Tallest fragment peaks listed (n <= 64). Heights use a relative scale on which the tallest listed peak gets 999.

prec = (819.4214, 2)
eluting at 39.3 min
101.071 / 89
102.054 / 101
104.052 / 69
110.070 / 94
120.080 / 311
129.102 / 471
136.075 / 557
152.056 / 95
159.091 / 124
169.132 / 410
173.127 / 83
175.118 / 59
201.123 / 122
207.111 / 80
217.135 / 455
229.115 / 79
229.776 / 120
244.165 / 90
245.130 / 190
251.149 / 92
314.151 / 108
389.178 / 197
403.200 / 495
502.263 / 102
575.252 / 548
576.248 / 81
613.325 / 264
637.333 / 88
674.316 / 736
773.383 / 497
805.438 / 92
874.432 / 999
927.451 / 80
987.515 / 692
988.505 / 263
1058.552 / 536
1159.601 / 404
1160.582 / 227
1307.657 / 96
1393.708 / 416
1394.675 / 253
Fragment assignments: imm(M) = 104.052; imm(F) = 120.080; TV-CO internal = 173.127; y1 = 175.118; TV internal = 201.123; a2 = 217.135; b2 = 245.130; b3-H2O = 314.151; y4 = 403.200; y6 = 575.252; y7 = 674.316; y8 = 773.383; y9 = 874.432; y10 = 987.515; y11 = 1058.552; y12 = 1159.601; y14 = 1393.708
Proposed peptide: IMSFTALTVVGDGNGR
Confidence in the match: confident, 99%
PTMs: none
Formula: C70H116N20O23S
Precursor mass error: +2.4 ppm
Explained intensity: 62%
Bonds covered: 10 of 15
Organism: Vibrio cholerae
Observed mass: 1636.828 Da

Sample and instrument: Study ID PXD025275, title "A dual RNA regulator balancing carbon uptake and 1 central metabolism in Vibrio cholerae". Species of origin: Vibrio cholerae O1 biovar El Tor str. N16961. Conditions of this sample: material: cell lysate immunoprecipitate; genotype: wild type with empty vector control; treatment: anti-FLAG pull-down; medium: LB; time: mid-log phase. Digest: trypsin. How were the spectra acquired? On Q Exactive Plus, using HCD.